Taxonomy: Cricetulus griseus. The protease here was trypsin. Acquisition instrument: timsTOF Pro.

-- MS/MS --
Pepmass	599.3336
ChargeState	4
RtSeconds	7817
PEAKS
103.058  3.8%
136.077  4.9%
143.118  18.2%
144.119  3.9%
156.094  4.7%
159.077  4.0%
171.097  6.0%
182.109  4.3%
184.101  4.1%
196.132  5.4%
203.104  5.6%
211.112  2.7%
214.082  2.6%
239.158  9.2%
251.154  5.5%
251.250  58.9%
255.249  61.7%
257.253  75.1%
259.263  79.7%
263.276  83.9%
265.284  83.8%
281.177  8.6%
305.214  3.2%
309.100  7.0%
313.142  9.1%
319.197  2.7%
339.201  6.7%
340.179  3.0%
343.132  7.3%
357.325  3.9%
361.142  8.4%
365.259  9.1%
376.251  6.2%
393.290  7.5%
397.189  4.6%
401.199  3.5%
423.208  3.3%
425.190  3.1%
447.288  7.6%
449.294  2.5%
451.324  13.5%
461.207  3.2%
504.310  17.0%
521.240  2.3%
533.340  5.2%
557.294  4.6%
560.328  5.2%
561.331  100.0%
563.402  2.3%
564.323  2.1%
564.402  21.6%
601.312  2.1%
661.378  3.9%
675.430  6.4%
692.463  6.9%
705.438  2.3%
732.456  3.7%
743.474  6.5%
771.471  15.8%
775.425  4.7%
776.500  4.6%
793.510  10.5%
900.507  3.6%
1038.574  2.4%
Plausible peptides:
1) (+304.21)-AAGGPLESSGIEEVTQLK(+304.21)	90%
PTMs: a TMTpro tag on the N-terminus and a TMTpro tag on K18
Chemical formula: C92[13C]14H178N22[15N]4O35
Monoisotopic mass: 2393.3299 Da
Precursor error: -10.3 ppm
Share of listed intensity explained: 25%
Cleavages seen: 10 of 17
Observed mass: 2393.305 Da
Stretches of unproven order: P5-L6, S8-V14
Interpreted peaks:
561.331 → b4
564.402 → y2
504.310 → b3
771.471 → b6
451.324 → y1
793.510 → y4
447.288 → b2
692.463 → y3
743.474 → a6
675.430 → y3-NH3
376.251 → b1
533.340 → a4
900.507 → b7
305.214 → tag ion